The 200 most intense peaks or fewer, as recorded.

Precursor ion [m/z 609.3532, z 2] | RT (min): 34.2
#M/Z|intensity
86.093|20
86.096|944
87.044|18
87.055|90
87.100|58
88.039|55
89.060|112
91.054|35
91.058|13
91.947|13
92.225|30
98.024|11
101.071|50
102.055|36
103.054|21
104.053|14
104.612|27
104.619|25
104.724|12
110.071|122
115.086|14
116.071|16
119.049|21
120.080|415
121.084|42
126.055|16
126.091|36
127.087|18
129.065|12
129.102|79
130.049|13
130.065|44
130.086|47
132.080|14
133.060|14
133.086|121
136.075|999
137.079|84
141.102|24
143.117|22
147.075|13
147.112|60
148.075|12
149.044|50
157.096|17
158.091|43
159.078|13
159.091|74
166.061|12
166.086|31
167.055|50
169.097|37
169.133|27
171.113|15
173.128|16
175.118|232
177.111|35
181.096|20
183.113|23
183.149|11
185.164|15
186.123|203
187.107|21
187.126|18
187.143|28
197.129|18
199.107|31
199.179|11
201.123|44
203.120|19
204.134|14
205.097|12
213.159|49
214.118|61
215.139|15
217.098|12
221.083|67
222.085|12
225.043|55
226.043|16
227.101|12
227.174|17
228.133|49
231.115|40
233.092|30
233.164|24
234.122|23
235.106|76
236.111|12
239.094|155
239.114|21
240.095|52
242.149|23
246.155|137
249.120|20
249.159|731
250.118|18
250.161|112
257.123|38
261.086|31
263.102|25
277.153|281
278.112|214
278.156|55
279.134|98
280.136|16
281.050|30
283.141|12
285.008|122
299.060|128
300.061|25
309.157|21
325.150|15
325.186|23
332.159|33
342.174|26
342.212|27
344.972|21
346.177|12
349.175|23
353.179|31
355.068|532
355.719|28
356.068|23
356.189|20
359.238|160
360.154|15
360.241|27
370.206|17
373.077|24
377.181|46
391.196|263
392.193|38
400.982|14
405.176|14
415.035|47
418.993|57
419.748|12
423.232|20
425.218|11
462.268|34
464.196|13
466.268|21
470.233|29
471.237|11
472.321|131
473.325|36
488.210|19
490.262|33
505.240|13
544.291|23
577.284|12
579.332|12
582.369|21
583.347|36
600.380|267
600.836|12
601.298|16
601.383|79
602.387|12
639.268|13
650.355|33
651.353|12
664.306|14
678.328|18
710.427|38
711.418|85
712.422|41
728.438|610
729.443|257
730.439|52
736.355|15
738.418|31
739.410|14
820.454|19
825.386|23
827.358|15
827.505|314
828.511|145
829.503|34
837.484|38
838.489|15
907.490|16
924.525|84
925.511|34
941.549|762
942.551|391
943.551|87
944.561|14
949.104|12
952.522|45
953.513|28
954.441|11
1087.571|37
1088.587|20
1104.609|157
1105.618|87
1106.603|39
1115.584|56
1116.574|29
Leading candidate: IYNVQQILAR, near certain, 99%
Mods: none
Monoisotopic mass: 1216.6928 Da
Error: -0.8 ppm
Explained intensity: 62%
Bonds covered: 9 of 9
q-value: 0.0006
Source protein: Larval serum protein 1 gamma chain (Lsp1gamma, P11997)
Residues: 322-331
Species: Drosophila melanogaster
Measured neutral mass: 1216.692 Da
Interpreted peaks: 136.075 = Y immonium, 86.096 = L/I immonium, 941.549 = y8, 249.159 = a2, 728.438 = y6, 942.551 = y8 iso1, 827.505 = y7, 277.153 = b2, 600.380 = y5, 391.196 = b3, 729.443 = y6 iso1, 175.118 = y1, 278.112 = internal YN, 186.123 = internal NV-CO, 359.238 = y3, 1104.609 = y9, 828.511 = y7 iso1, 246.155 = y2, 472.321 = y4, 250.161 = a2 iso1, 87.055 = N immonium, 943.551 = y8 iso2, 1105.618 = y9 iso1, 711.418 = y6-NH3, 924.525 = y8-NH3, 137.079 = Y immonium iso1, 601.383 = y5 iso1, 214.118 = internal NV, 87.100 = L/I immonium iso1, 278.156 = b2 iso1, 101.071 = Q immonium, 228.133 = internal VQ, 377.181 = internal YNV, 158.091 = y1-NH3, 712.422 = y6-NH3 iso1, 257.123 = internal QQ, 473.325 = y4 iso1, 462.268 = a4, 490.262 = b4, 470.233 = internal NVQQ, 360.241 = y3 iso1, 342.212 = y3-NH3, 342.174 = internal NVQ, 242.149 = internal QI, 544.291 = y9-NH3++, 356.189 = internal VQQ, 250.118 = internal YN-CO, 187.126 = internal NV-CO iso1, 370.206 = internal QQI, 227.174 = internal IL, 601.298 = b5-NH3, 944.561 = y8 iso3, 505.240 = internal YNVQ, 602.387 = y5 iso2, 600.836 = prec-NH3++, 471.237 = internal NVQQ iso1, 199.179 = internal IL-CO

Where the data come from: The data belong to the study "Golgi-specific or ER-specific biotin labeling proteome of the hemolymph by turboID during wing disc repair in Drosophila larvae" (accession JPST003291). The material is from Drosophila melanogaster. Sample details: material: larval hemolymph; genotype: fat body Mgat2-V5-TurboID (Golgi-targeted); treatment: wing disc ablation. Digestion protease: trypsin. Spectra were acquired by HCD fragmentation; the instrument was Q Exactive.